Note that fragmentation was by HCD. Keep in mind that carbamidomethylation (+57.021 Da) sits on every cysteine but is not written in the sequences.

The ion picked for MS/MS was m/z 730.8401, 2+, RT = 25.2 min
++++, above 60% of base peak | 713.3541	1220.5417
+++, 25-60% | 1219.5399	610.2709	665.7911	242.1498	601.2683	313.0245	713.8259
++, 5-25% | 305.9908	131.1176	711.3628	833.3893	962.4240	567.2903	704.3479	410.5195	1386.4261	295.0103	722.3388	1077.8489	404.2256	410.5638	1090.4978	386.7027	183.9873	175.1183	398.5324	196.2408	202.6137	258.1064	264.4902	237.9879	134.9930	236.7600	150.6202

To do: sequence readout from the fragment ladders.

Precursor m/z 730.8401, charge 2+, neutral mass 1459.666 Da.

Reading from the C-terminal end, the y series starts at water plus a proton (19.018):
y1 175.1183: +156.1005 = R
y3 404.2256: +229.1073 = possibly Q + T (order not shown)
y4 567.2903: +163.0647 = Y
y5 704.3479: +137.0576 = H
y6 833.3893: +129.0414 = E
y7 962.4240: +129.0347 = E
y8 1090.4978: +128.0738 = Q
y9 1219.5399: +129.0421 = E
Final y -> MH+: 241.13 = possibly L/I + Q (order not shown)

The steps fix <gap 241.13>EQEEHY<gap 229.1073>R, where a mass stands for residues that they leave open.

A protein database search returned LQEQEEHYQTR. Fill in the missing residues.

241.13 = LQ (calculated 241.143)
229.1073 = QT (calculated 229.106)
Peptide mass: 1459.669 Da (calculated).

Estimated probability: 99%
Labelled peaks: 175.12 -> y1 | 242.15 -> b2 | 258.11 -> QE internal | 404.23 -> y3 | 567.29 -> y4 | 601.27 -> y9-H2O 2+ | 610.27 -> y9 2+ | 665.79 -> y10-NH3 2+ | 704.35 -> y5 | 722.34 -> precursor-NH3 2+ | 833.39 -> y6 | 962.42 -> y7 | 1090.50 -> y8 | 1219.54 -> y9 | 1220.54 -> y9 isotope